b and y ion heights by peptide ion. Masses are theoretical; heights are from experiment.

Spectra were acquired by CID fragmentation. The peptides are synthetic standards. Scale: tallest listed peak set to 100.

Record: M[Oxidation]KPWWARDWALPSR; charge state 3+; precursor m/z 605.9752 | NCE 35
- mz[175.119] = 1 (y1+)
- mz[180.106] = 1 (y3++)
- mz[187.099] = 1 (b3++)
- mz[236.648] = 1 (y4++)
- mz[262.151] = 1 (y2+)
- mz[272.166] = 1 (y5++)
- mz[276.138] = 3 (b2+)
- mz[280.138] = 1 (b4++)
- mz[359.204] = 1 (y3+)
- mz[365.206] = 1 (y6++)
- mz[373.178] = 1 (b5++)
- mz[373.190] = 1 (b3+)
- mz[472.288] = 1 (y4+)
- mz[486.747] = 1 (b7++)
- mz[500.770] = 1 (y8++)
- mz[536.288] = 1 (y9++)
- mz[543.325] = 1 (y5+)
- mz[544.261] = 2 (b8++)
- mz[559.270] = 1 (b4+)
- mz[629.328] = 3 (y10++)
- mz[637.300] = 1 (b9++)
- mz[672.819] = 1 (b10++)
- mz[722.368] = 3 (y11++)
- mz[729.361] = 4 (b11++)
- mz[729.404] = 4 (y6+)
- mz[745.349] = 1 (b5+)
- mz[770.894] = 100 (y12++)
- mz[777.887] = 1 (b12++)
- mz[816.386] = 1 (b6+)
- mz[821.403] = 1 (b13++)
- mz[834.942] = 1 (y13++)
- mz[844.431] = 1 (y7+)
- mz[972.487] = 1 (b7+)
- mz[1000.532] = 1 (y8+)
- mz[1071.569] = 1 (y9+)
- mz[1087.514] = 1 (b8+)
- mz[1257.649] = 1 (y10+)
- mz[1273.594] = 1 (b9+)
- mz[1344.631] = 1 (b10+)
- mz[1457.715] = 1 (b11+)

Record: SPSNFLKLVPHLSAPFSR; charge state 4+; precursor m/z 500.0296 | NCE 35
- mz[175.119] = 2 (y1+)
- mz[185.092] = 5 (b2+)
- mz[205.113] = 1 (y3++)
- mz[253.640] = 5 (y4++)
- mz[262.151] = 1 (y2+)
- mz[272.124] = 1 (b3+)
- mz[289.158] = 1 (y5++)
- mz[305.500] = 1 (y8+++)
- mz[337.851] = 1 (y9+++)
- mz[370.873] = 1 (y10+++)
- mz[386.167] = 1 (b4+)
- mz[387.711] = 2 (b7++)
- mz[389.216] = 5 (y7++)
- mz[407.564] = 14 (b11+++)
- mz[408.568] = 2 (y11+++)
- mz[409.219] = 2 (y3+)
- mz[444.253] = 1 (b8++)
- mz[445.259] = 16 (b12+++)
- mz[451.266] = 2 (y12+++)
- mz[457.746] = 2 (y8++)
- mz[474.270] = 14 (b13+++)
- mz[488.961] = 3 (y13+++)
- mz[493.787] = 2 (b9++)
- mz[506.272] = 20 (y4+)
- mz[530.300] = 1 (b15+++)
- mz[533.235] = 2 (b5+)
- mz[537.984] = 1 (y14+++)
- mz[542.313] = 2 (b10++)
- mz[555.806] = 1 (y10++)
- mz[575.998] = 5 (y15+++)
- mz[577.309] = 8 (y5+)
- mz[579.323] = 1 (b16+++)
- mz[605.009] = 100 (y16+++)
- mz[608.333] = 4 (b17+++)
- mz[610.843] = 18 (b11++)
- mz[612.348] = 6 (y11++)
- mz[637.360] = 28 (y17+++)
- mz[646.320] = 2 (b6+)
- mz[664.341] = 24 (y6+)
- mz[667.385] = 1 (b12++)
- mz[676.396] = 4 (y12++)
- mz[710.901] = 1 (b13++)
- mz[732.938] = 1 (y13++)
- mz[746.420] = 2 (b14++)
- mz[774.414] = 1 (b7+)
- mz[777.425] = 7 (y7+)
- mz[794.946] = 1 (b15++)
- mz[806.472] = 1 (y14++)
- mz[863.494] = 1 (y15++)
- mz[868.480] = 1 (b16++)
- mz[887.499] = 1 (b8+)
- mz[914.484] = 1 (y8+)
- mz[955.536] = 1 (y17++)
- mz[986.567] = 1 (b9+)
- mz[1011.537] = 1 (y9+)
- mz[1083.620] = 1 (b10+)
- mz[1220.679] = 1 (b11+)
- mz[1333.763] = 1 (b12+)

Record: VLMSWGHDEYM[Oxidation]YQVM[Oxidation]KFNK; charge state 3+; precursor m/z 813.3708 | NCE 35
- mz[261.156] = 6 (y2+)
- mz[268.663] = 1 (y4++)
- mz[344.200] = 3 (b3+)
- mz[391.715] = 2 (y6++)
- mz[406.200] = 1 (b7++)
- mz[408.224] = 9 (y3+)
- mz[431.232] = 5 (b4+)
- mz[528.234] = 2 (b9++)
- mz[536.319] = 8 (y4+)
- mz[537.276] = 15 (y8++)
- mz[609.766] = 4 (b10++)
- mz[610.794] = 8 (y9++)
- mz[617.312] = 6 (b5+)
- mz[674.333] = 7 (b6+)
- mz[683.284] = 27 (b11++)
- mz[683.354] = 27 (y5+)
- mz[756.847] = 9 (y11++)
- mz[764.815] = 14 (b12++)
- mz[782.423] = 32 (y6+)
- mz[828.845] = 3 (b13++)
- mz[878.379] = 8 (b14++)
- mz[882.890] = 33 (y13++)
- mz[910.482] = 18 (y7+)
- mz[911.400] = 100 (y14++)
- mz[926.419] = 7 (b8+)
- mz[951.897] = 5 (b15++)
- mz[1015.944] = 40 (b16++)
- mz[1047.956] = 96 (y16++)
- mz[1055.462] = 12 (b9+)
- mz[1073.545] = 22 (y8+)
- mz[1170.018] = 5 (y18++)
- mz[1218.525] = 7 (b10+)
- mz[1220.580] = 3 (y9+)
- mz[1365.560] = 9 (b11+)
- mz[1383.644] = 2 (y10+)
- mz[1512.686] = 1 (y11+)
- mz[1528.624] = 6 (b12+)
- mz[1627.713] = 2 (y12+)
- mz[1656.682] = 4 (b13+)
- mz[1755.750] = 1 (b14+)
- mz[1902.786] = 1 (b15+)

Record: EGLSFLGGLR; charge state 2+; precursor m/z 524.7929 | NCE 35
- mz[175.119] = 7 (y1+)
- mz[187.071] = 4 (b2+)
- mz[258.169] = 1 (y5++)
- mz[288.203] = 5 (y2+)
- mz[300.155] = 5 (b3+)
- mz[331.703] = 1 (y6++)
- mz[345.224] = 17 (y3+)
- mz[375.219] = 2 (y7++)
- mz[387.187] = 3 (b4+)
- mz[402.246] = 100 (y4+)
- mz[431.761] = 5 (y8++)
- mz[460.272] = 1 (y9++)
- mz[515.330] = 81 (y5+)
- mz[534.256] = 2 (b5+)
- mz[647.340] = 8 (b6+)
- mz[662.398] = 31 (y6+)
- mz[704.361] = 2 (b7+)
- mz[749.430] = 32 (y7+)
- mz[761.383] = 1 (b8+)
- mz[862.515] = 2 (y8+)
- mz[874.467] = 2 (b9+)
- mz[919.536] = 1 (y9+)

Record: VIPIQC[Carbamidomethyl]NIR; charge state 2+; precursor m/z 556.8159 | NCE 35
- mz[175.119] = 1 (y1+)
- mz[213.160] = 2 (b2+)
- mz[288.203] = 1 (y2+)
- mz[310.213] = 1 (b3+)
- mz[345.671] = 1 (y5++)
- mz[402.213] = 1 (y6++)
- mz[402.246] = 1 (y3+)
- mz[423.297] = 1 (b4+)
- mz[450.740] = 100 (y7++)
- mz[507.282] = 1 (y8++)
- mz[551.355] = 1 (b5+)
- mz[562.277] = 1 (y4+)
- mz[690.335] = 1 (y5+)
- mz[711.386] = 1 (b6+)
- mz[803.419] = 1 (y6+)
- mz[825.429] = 1 (b7+)
- mz[900.472] = 11 (y7+)
- mz[938.513] = 1 (b8+)

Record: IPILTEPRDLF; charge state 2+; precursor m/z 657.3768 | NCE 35
- mz[211.144] = 15 (b2+)
- mz[279.170] = 2 (y2+)
- mz[324.179] = 29 (y5++)
- mz[324.228] = 29 (b3+)
- mz[388.701] = 1 (y6++)
- mz[394.197] = 1 (y3+)
- mz[437.312] = 12 (b4+)
- mz[439.224] = 1 (y7++)
- mz[460.782] = 1 (b8++)
- mz[495.766] = 1 (y8++)
- mz[518.295] = 22 (b9++)
- mz[538.360] = 5 (b5+)
- mz[550.298] = 1 (y4+)
- mz[552.308] = 2 (y9++)
- mz[574.837] = 25 (b10++)
- mz[600.835] = 100 (y10++)
- mz[647.351] = 58 (y5+)
- mz[667.403] = 7 (b6+)
- mz[764.455] = 1 (b7+)
- mz[776.394] = 23 (y6+)
- mz[877.441] = 73 (y7+)
- mz[920.556] = 1 (b8+)
- mz[990.525] = 53 (y8+)
- mz[1035.583] = 2 (b9+)
- mz[1103.609] = 22 (y9+)
- mz[1148.667] = 2 (b10+)
- mz[1200.662] = 5 (y10+)

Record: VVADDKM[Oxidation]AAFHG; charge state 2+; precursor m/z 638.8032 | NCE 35
- mz[199.144] = 10 (b2+)
- mz[213.098] = 15 (y2+)
- mz[270.181] = 5 (b3+)
- mz[314.669] = 1 (b6++)
- mz[325.142] = 5 (y6++)
- mz[360.167] = 10 (y3+)
- mz[385.208] = 5 (b4+)
- mz[388.186] = 1 (b7++)
- mz[389.189] = 3 (y7++)
- mz[423.705] = 1 (b8++)
- mz[431.204] = 7 (y4+)
- mz[446.703] = 17 (y8++)
- mz[459.223] = 1 (b9++)
- mz[500.235] = 9 (b5+)
- mz[502.241] = 22 (y5+)
- mz[504.216] = 14 (y9++)
- mz[532.758] = 3 (b10++)
- mz[539.735] = 100 (y10++)
- mz[589.269] = 21 (y11++)
- mz[601.287] = 50 (b11++)
- mz[628.330] = 4 (b6+)
- mz[649.276] = 8 (y6+)
- mz[775.365] = 3 (b7+)
- mz[777.371] = 16 (y7+)
- mz[846.403] = 5 (b8+)
- mz[892.398] = 15 (y8+)
- mz[917.440] = 14 (b9+)
- mz[1007.425] = 13 (y9+)
- mz[1064.508] = 32 (b10+)
- mz[1078.462] = 34 (y10+)
- mz[1177.531] = 1 (y11+)

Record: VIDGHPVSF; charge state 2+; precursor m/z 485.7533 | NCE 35
- mz[166.086] = 25 (y1+)
- mz[213.160] = 23 (b2+)
- mz[253.118] = 12 (y2+)
- mz[310.164] = 3 (b6++)
- mz[322.164] = 3 (y6++)
- mz[328.187] = 3 (b3+)
- mz[352.187] = 2 (y3+)
- mz[379.677] = 4 (y7++)
- mz[385.208] = 5 (b4+)
- mz[436.219] = 31 (y8++)
- mz[449.239] = 13 (y4+)
- mz[522.267] = 7 (b5+)
- mz[586.298] = 5 (y5+)
- mz[619.320] = 1 (b6+)
- mz[643.320] = 6 (y6+)
- mz[718.388] = 13 (b7+)
- mz[758.347] = 100 (y7+)
- mz[805.420] = 21 (b8+)
- mz[871.431] = 6 (y8+)

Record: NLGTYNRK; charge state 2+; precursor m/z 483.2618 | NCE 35
- mz[147.113] = 3 (y1+)
- mz[228.134] = 21 (b2+)
- mz[285.156] = 5 (b3+)
- mz[290.664] = 1 (y4++)
- mz[303.214] = 2 (y2+)
- mz[341.188] = 4 (y5++)
- mz[369.698] = 35 (y6++)
- mz[386.203] = 5 (b4+)
- mz[410.209] = 5 (b7++)
- mz[417.257] = 13 (y3+)
- mz[426.240] = 21 (y7++)
- mz[549.267] = 1 (b5+)
- mz[580.320] = 20 (y4+)
- mz[663.310] = 2 (b6+)
- mz[681.368] = 16 (y5+)
- mz[738.389] = 100 (y6+)
- mz[819.411] = 7 (b7+)
- mz[851.473] = 1 (y7+)

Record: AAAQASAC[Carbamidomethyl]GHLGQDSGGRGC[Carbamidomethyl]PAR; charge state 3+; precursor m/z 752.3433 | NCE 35
- mz[214.119] = 1 (b3+)
- mz[280.634] = 1 (y5++)
- mz[342.177] = 4 (b4+)
- mz[343.209] = 2 (y3+)
- mz[387.195] = 1 (y7++)
- mz[413.214] = 4 (b5+)
- mz[415.706] = 1 (y8++)
- mz[459.222] = 51 (y9++)
- mz[500.246] = 2 (b6+)
- mz[503.239] = 1 (y4+)
- mz[519.743] = 1 (b11++)
- mz[548.254] = 1 (b12++)
- mz[560.261] = 3 (y5+)
- mz[571.283] = 3 (b7+)
- mz[609.276] = 22 (y12++)
- mz[612.283] = 1 (b13++)
- mz[665.818] = 8 (y13++)
- mz[669.796] = 3 (b14++)
- mz[713.312] = 4 (b15++)
- mz[731.314] = 2 (b8+)
- mz[734.347] = 30 (y14++)
- mz[762.858] = 15 (y15++)
- mz[770.334] = 1 (b17++)
- mz[788.336] = 1 (b9+)
- mz[842.873] = 35 (y16++)
- mz[848.384] = 1 (b18++)
- mz[876.895] = 1 (b19++)
- mz[878.392] = 35 (y17++)
- mz[917.437] = 7 (y9+)
- mz[921.908] = 100 (y18++)
- mz[925.394] = 3 (b10+)
- mz[956.910] = 3 (b20++)
- mz[957.426] = 83 (y19++)
- mz[1021.456] = 13 (y20++)
- mz[1038.479] = 6 (b11+)
- mz[1040.955] = 3 (b22++)
- mz[1056.974] = 10 (y21++)
- mz[1095.500] = 1 (b12+)
- mz[1160.523] = 1 (y11+)
- mz[1223.559] = 1 (b13+)
- mz[1338.586] = 7 (b14+)
- mz[1482.639] = 1 (b16+)

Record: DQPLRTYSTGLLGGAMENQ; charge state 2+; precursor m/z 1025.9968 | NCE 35
- mz[341.146] = 1 (b3+)
- mz[390.162] = 4 (y3+)
- mz[454.230] = 3 (b4+)
- mz[521.202] = 10 (y4+)
- mz[560.275] = 4 (b10++)
- mz[592.240] = 4 (y5+)
- mz[610.331] = 10 (b5+)
- mz[649.261] = 6 (y6+)
- mz[673.359] = 5 (b12++)
- mz[706.282] = 39 (y7+)
- mz[711.378] = 8 (b6+)
- mz[730.381] = 3 (b14++)
- mz[765.899] = 5 (b15++)
- mz[799.386] = 3 (y15++)
- mz[819.367] = 36 (y8+)
- mz[831.419] = 12 (b16++)
- mz[855.928] = 2 (y16++)
- mz[874.442] = 39 (b7+)
- mz[895.941] = 34 (b17++)
- mz[904.454] = 78 (y17++)
- mz[932.451] = 11 (y9+)
- mz[952.962] = 80 (b18++)
- mz[961.474] = 44 (b8+)
- mz[968.483] = 55 (y18++)
- mz[989.472] = 43 (y10+)
- mz[1062.521] = 24 (b9+)
- mz[1090.520] = 18 (y11+)
- mz[1119.543] = 8 (b10+)
- mz[1177.552] = 23 (y12+)
- mz[1232.627] = 48 (b11+)
- mz[1340.615] = 8 (y13+)
- mz[1345.711] = 100 (b12+)
- mz[1402.733] = 22 (b13+)
- mz[1441.663] = 8 (y14+)
- mz[1459.754] = 10 (b14+)
- mz[1530.791] = 24 (b15+)
- mz[1597.764] = 7 (y15+)
- mz[1661.832] = 13 (b16+)
- mz[1710.848] = 1 (y16+)
- mz[1790.874] = 12 (b17+)
- mz[1807.901] = 7 (y17+)
- mz[1904.917] = 2 (b18+)

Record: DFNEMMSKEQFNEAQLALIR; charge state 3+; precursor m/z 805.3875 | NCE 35
- mz[263.103] = 2 (b2+)
- mz[288.203] = 16 (y2+)
- mz[293.208] = 1 (y5++)
- mz[357.237] = 2 (y6++)
- mz[377.146] = 2 (b3+)
- mz[401.287] = 44 (y3+)
- mz[457.277] = 1 (y8++)
- mz[472.324] = 44 (y4+)
- mz[492.202] = 1 (b8++)
- mz[506.188] = 11 (b4+)
- mz[514.298] = 6 (y9++)
- mz[556.723] = 2 (b9++)
- mz[585.408] = 37 (y5+)
- mz[587.833] = 6 (y10++)
- mz[620.752] = 12 (b10++)
- mz[637.229] = 10 (b5+)
- mz[651.862] = 5 (y11++)
- mz[694.286] = 18 (b11++)
- mz[713.467] = 45 (y6+)
- mz[716.383] = 8 (y12++)
- mz[751.308] = 19 (b12++)
- mz[768.269] = 15 (b6+)
- mz[780.431] = 15 (y13++)
- mz[784.504] = 57 (y7+)
- mz[815.829] = 16 (b13++)
- mz[823.947] = 34 (y14++)
- mz[851.348] = 27 (b14++)
- mz[855.301] = 9 (b7+)
- mz[889.467] = 40 (y15++)
- mz[913.547] = 19 (y8+)
- mz[915.377] = 29 (b15++)
- mz[954.987] = 44 (y16++)
- mz[971.919] = 60 (b16++)
- mz[983.396] = 7 (b8+)
- mz[1007.438] = 100 (b17++)
- mz[1019.508] = 14 (y17++)
- mz[1027.589] = 21 (y9+)
- mz[1063.980] = 55 (b18++)
- mz[1076.530] = 17 (y18++)
- mz[1112.439] = 20 (b9+)
- mz[1120.522] = 64 (b19++)
- mz[1174.658] = 8 (y10+)
- mz[1240.497] = 12 (b10+)
- mz[1302.716] = 1 (y11+)
- mz[1387.566] = 7 (b11+)
- mz[1431.759] = 1 (y12+)
- mz[1501.609] = 1 (b12+)
- mz[1630.651] = 1 (b13+)
- mz[1701.688] = 1 (b14+)

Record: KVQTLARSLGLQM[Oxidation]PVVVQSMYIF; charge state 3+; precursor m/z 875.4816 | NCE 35
- mz[279.170] = 3 (y2+)
- mz[321.203] = 1 (b6++)
- mz[356.229] = 1 (b3+)
- mz[399.253] = 1 (b7++)
- mz[442.234] = 1 (y3+)
- mz[457.277] = 1 (b4+)
- mz[499.311] = 2 (b9++)
- mz[527.822] = 1 (b10++)
- mz[570.361] = 1 (b5+)
- mz[573.274] = 1 (y4+)
- mz[584.364] = 5 (b11++)
- mz[641.398] = 1 (b6+)
- mz[648.393] = 7 (b12++)
- mz[660.306] = 2 (y5+)
- mz[721.911] = 24 (b13++)
- mz[770.437] = 2 (b14++)
- mz[788.365] = 8 (y6+)
- mz[797.499] = 1 (b7+)
- mz[869.506] = 1 (b16++)
- mz[884.531] = 1 (b8+)
- mz[887.433] = 1 (y7+)
- mz[919.040] = 15 (b17++)
- mz[983.069] = 12 (b18++)
- mz[986.502] = 2 (y8+)
- mz[992.523] = 1 (y17++)
- mz[997.615] = 1 (b9+)
- mz[1026.585] = 5 (b19++)
- mz[1028.042] = 2 (y18++)
- mz[1054.637] = 2 (b10+)
- mz[1084.584] = 1 (y19++)
- mz[1085.570] = 1 (y9+)
- mz[1092.106] = 51 (b20++)
- mz[1167.721] = 2 (b11+)
- mz[1173.637] = 100 (b21++)
- mz[1182.623] = 4 (y10+)
- mz[1199.137] = 1 (y21++)
- mz[1230.179] = 16 (b22++)
- mz[1248.671] = 1 (y22++)
- mz[1295.779] = 1 (b12+)
- mz[1329.658] = 1 (y11+)
- mz[1442.815] = 1 (b13+)
- mz[1457.717] = 1 (y12+)
- mz[1539.868] = 1 (b14+)
- mz[1570.801] = 1 (y13+)
- mz[1627.822] = 1 (y14+)